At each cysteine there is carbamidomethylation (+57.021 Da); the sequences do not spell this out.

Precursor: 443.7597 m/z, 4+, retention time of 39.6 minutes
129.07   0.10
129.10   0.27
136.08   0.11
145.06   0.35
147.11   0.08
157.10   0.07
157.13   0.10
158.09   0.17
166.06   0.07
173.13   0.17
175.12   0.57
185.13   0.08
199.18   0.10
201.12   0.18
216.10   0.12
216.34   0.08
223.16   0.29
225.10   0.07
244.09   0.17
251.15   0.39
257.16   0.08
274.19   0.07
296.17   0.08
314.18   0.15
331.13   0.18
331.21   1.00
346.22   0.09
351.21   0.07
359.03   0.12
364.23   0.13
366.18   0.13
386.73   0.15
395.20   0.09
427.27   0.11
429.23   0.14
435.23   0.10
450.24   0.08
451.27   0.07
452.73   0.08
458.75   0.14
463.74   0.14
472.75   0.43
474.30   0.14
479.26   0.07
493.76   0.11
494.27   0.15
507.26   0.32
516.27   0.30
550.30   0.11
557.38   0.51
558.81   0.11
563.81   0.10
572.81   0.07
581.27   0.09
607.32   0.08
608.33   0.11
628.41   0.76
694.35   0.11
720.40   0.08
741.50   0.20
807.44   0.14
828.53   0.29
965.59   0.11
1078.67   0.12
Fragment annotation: 331.21: y3, 628.41: y6, 175.12: y1, 557.38: y5, 472.75: b9^2, 251.15: int(IH), 145.06: b2, 507.26: b10-H2O^2, 516.27: b10^2, 223.16: int(IH-CO), 828.53: y8, 129.10: int(GV-CO), 741.50: y7, 331.13: b4, 201.12: int(SL), 244.09: int(GAD), 173.13: int(SL-CO), 158.09: y1-NH3, 314.18: y3-NH3, 807.44: b8, 463.74: b9-H2O^2, 364.23: int(IHI), 366.18: int(DIH), 1078.67: y10, 216.10: b3, 965.59: y9, 694.35: b7, 608.33: b12^2, 427.27: y4-NH3, 157.13: int(LA-CO), 563.81: b11-H2O^2, 129.07: int(GA), 581.27: b6, 257.16: y2-NH3, 185.13: int(LA), 479.26: int(DIHI), 572.81: b11^2, 451.27: int(ILHS), 157.10: int(GV), 274.19: y2, 225.10: int(HS)
Leading candidate: SGADIHILHSLALLGVR
Confidence: 99%
Could also be: n/a
Calculated mass: 1771.0105 Da
Matched intensity: 79%
Backbone bonds with an ion: 13 of 16
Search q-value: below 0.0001
Protein: Transmembrane protein 256 (EmuJ_000188800, A0A087W0M4)
Precursor neutral mass: 1771.010 Da

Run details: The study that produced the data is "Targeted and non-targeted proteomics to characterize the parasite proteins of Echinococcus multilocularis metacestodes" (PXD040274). Material from Echinococcus multilocularis was analysed. Conditions of this sample: material: metacestode vesicle tissue; method: nanoLC C18, Q Exactive, data-dependent label-free. The enzyme used for digestion was trypsin. Peptides were fragmented with HCD.